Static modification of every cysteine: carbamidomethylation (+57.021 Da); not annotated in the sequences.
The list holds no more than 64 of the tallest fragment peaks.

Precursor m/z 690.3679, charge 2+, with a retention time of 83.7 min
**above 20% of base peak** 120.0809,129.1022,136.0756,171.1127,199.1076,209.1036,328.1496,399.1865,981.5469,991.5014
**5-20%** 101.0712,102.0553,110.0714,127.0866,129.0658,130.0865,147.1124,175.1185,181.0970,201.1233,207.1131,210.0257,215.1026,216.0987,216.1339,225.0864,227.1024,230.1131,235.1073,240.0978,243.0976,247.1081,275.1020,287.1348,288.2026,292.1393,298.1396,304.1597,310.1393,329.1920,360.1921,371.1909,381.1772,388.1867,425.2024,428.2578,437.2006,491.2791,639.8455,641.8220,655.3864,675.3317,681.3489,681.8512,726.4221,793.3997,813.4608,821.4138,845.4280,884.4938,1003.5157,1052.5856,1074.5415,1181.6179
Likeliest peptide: TPQ[Deamidated]APASANLVGPR 99%
Mods: deamidation on Q3; Theoretical neutral mass: 1378.7205 Da; Precursor mass error: +0.6 ppm; Share of listed intensity explained: 47%; Cleavages seen: 11 of 13; Order not fixed by the main ion series: N9-L10, G12-P13
Labelled peaks: 171.1127 -> a2, 175.1185 -> y1, 181.0970 -> b2-H2O, 199.1076 -> b2, 227.1024 -> int(PQ[Deamidated]), 230.1131 -> int(ASA), 298.1396 -> int(PQ[Deamidated]A), 310.1393 -> b3-H2O, 328.1496 -> b3, 329.1920 -> y3, 371.1909 -> a4, 381.1772 -> b4-H2O, 399.1865 -> b4, 428.2578 -> y4, 491.2791 -> y10^2, 639.8455 -> y13^2, 655.3864 -> y6, 681.8512 -> prec-NH3^2, 726.4221 -> y7, 813.4608 -> y8, 884.4938 -> y9, 981.5469 -> y10, 1052.5856 -> y11, 1181.6179 -> y12

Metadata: The specimen is from Homo sapiens. Experimental condition: strain: LoVo. Protease: trypsin. How were the ions fragmented? By HCD.